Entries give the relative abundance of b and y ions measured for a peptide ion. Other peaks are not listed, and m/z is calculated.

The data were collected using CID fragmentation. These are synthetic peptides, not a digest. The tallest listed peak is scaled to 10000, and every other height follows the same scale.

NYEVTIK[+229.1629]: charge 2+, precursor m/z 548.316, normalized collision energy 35
278.114=1899 "b2"
345.242=100 "y4^2"
376.276=10000 "y1"
407.156=2400 "b3"
409.763=400 "y5^2"
489.360=3201 "y2"
491.295=700 "y6^2"
506.225=5498 "b4"
590.407=7700 "y3"
607.272=2300 "b5"
689.476=2800 "y4"
720.356=2900 "b6"
818.518=2100 "y5"

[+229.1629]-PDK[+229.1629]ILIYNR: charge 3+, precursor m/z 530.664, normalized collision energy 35
175.119=1100 "y1"
289.162=200 "y2"
400.258=1899 "b3^2"
442.250=5000 "b2"
452.225=900 "y3"
456.800=2800 "b4^2"
513.342=4099 "b5^2"
565.309=1100 "y4"
569.884=3899 "b6^2"
574.871=10000 "y7^2"
632.385=400 "y8^2"
651.415=3201 "b7^2"
678.393=1200 "y5"
708.437=4500 "b8^2"
791.477=600 "y6"

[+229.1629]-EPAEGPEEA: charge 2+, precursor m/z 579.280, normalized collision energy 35
219.098=345 "y2"
359.213=3792 "b1"
445.193=1723 "y4"
456.266=1034 "b2"
502.214=4827 "y5"
527.303=8274 "b3"
631.257=5173 "y6"
656.345=10000 "b4"
702.294=690 "y7"
713.367=6549 "b5"
799.347=2759 "y8"
939.462=3104 "b7"